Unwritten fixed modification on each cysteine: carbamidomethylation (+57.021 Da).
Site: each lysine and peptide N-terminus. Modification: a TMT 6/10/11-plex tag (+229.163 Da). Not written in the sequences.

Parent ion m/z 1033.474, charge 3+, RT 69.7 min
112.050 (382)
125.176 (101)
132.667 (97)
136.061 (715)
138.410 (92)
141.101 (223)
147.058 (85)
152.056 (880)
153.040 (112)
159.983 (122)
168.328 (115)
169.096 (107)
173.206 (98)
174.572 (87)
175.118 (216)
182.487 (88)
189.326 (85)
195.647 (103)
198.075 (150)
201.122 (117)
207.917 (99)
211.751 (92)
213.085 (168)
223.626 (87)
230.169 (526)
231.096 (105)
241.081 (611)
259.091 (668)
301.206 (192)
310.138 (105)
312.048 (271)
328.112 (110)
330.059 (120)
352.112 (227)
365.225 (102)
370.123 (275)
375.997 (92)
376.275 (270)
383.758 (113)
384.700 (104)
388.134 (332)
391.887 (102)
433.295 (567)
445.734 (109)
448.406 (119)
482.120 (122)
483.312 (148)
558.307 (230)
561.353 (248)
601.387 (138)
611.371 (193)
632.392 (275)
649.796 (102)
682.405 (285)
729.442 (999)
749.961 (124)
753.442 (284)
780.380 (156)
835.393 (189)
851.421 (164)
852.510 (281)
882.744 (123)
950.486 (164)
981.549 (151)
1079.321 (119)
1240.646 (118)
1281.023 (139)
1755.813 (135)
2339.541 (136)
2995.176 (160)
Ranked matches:
1. ALS[Phospho]QAAVEEEEEEEEEEEPAQGK (very high)
Modifications: phosphorylation on S3; Formula: C120[13C]8H203N28[15N]2O56P; Calculated monoisotopic mass: 3097.3906 Da; Matched intensity: 39%; Backbone bonds with an ion: 9 of 22; Protein: RRP12-like protein (RRP12, Q5JTH9); Position in protein: 1047-1069; Protein's organism: Homo sapiens
Peak assignments: 376.275 -> y1+, 433.295 -> y2+, 561.353 -> y3+, 632.392 -> y4+, 729.442 -> y5+, 365.225 -> y5++, 301.206 -> b1+, 780.380 -> b5+, 851.421 -> b6+, 950.486 -> b7+, 483.312 -> b3-H3PO4+, 611.371 -> b4-H3PO4+, 682.405 -> b5-H3PO4+, 753.442 -> b6-H3PO4+, 852.510 -> b7-H3PO4+, 981.549 -> b8-H3PO4+, 1755.813 -> b14-H3PO4+, 370.123 -> internal-EEE-H2O, 388.134 -> internal-EEE, 230.169 -> cleaved tag

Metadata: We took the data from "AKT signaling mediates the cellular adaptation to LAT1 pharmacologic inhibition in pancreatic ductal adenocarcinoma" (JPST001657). Material from Homo sapiens was analysed. Peptides were produced with trypsin as the protease. Instrument for these spectra: Q Exactive.